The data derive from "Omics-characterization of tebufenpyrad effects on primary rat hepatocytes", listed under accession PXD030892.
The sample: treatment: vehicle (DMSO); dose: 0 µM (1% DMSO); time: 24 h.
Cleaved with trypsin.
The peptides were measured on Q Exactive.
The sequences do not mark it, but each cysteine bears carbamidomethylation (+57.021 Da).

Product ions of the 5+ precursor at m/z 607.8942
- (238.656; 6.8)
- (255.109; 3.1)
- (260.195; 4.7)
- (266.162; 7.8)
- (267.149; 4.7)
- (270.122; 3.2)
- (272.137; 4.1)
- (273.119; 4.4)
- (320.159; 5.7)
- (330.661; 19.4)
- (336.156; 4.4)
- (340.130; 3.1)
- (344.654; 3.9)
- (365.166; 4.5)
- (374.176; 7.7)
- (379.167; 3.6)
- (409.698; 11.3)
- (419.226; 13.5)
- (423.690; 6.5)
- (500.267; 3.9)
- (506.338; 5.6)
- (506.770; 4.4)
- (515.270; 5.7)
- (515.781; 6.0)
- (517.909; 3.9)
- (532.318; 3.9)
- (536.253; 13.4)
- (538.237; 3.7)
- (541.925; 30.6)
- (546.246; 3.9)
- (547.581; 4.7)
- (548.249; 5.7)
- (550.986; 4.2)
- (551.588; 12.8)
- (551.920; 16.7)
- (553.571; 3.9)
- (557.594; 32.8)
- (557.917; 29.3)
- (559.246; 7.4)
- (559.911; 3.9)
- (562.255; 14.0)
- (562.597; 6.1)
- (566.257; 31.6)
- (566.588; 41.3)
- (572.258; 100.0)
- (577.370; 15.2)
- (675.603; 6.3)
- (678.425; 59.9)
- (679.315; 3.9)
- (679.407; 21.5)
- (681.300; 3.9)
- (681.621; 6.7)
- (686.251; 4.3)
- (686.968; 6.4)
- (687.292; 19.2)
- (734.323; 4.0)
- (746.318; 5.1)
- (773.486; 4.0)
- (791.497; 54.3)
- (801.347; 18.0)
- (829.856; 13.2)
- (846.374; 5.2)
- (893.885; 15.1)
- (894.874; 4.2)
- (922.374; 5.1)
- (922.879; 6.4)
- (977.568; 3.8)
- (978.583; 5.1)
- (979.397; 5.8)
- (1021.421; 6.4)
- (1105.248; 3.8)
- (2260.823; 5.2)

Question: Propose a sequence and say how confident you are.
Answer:
- HKDGSYSAFGDHNGQGQGNTWLTAFVLK (prob. 99%)

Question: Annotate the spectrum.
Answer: y2 260.20, y4 506.34, y5 577.37, y6 678.43, y7 791.50, y8 977.57, b2 266.16, b6^2+ 344.65, b8 846.37, b8^2+ 423.69, b15^2+ 801.35, b16^2+ 829.86, b16^3+ 553.57, b17^2+ 893.89, b18^2+ 922.37, b19^2+ 979.40, b20^3+ 686.97, y7-H2O 773.49, b7-H2O^2+ 379.17, b20-NH3^2+ 1021.42, internal-GNT-H2O 255.11, internal-GNT 273.12, internal-TAF 320.16, internal-TAFV 419.23, b18^2+ isotope 922.88

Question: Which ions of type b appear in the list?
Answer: b2, b6, b8, b15, b16, b17, b18, b19 and b20.

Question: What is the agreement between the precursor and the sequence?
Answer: Compared with the calculated m/z (607.8937), the error amounts to +0.8 ppm.